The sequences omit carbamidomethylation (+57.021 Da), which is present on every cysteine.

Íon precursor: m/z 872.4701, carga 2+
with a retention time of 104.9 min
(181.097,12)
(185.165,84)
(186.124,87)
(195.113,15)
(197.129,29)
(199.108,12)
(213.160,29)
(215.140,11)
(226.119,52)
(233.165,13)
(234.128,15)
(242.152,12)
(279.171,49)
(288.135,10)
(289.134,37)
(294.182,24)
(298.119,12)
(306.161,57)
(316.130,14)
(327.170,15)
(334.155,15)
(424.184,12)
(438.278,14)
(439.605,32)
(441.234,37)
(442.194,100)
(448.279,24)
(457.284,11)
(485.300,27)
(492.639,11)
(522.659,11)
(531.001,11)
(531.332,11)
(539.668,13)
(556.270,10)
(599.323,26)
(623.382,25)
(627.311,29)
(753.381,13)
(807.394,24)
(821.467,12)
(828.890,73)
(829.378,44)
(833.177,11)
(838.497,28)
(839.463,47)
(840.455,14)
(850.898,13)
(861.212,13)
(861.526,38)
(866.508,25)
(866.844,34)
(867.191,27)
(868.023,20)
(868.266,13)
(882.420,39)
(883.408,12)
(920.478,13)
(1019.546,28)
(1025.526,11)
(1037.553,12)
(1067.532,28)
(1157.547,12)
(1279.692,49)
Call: VLGKPQTDPTLEWFL [85%]
Monoisotopic mass: 1742.9243 Da
Error: +0.8 ppm
Share of listed intensity explained: 29%
Precursor neutral mass: 1742.926 Da
Cleavage: one end was not made by the enzyme
Stretches of unproven order: V1-L2, G3-Q6, T7-D8, P9-T10, L11-E12, F14-L15
Fragment assignments:
mz,ion
185.165,a2
213.160,b2
279.171,y2
441.234,internal PTLE
442.194,internal PQTD
623.382,b6
627.311,internal PTLEW
839.463,b8
1019.546,b10-H2O
1037.553,b10
1279.692,b12

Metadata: Experimental condition: organism: Escherichia coli prey with Bdellovibrio bacteriovorus predator; strain: B. bacteriovorus HD100 Δbd0875 on E. coli S17-1; material: empty bdelloplasts enriched by Percoll gradient; genotype: predator deletion of bd0875 (MIDAS adhesin). Proteins were subjected to digestion with trypsin. Note that the data were acquired on Q Exactive with HCD fragmentation.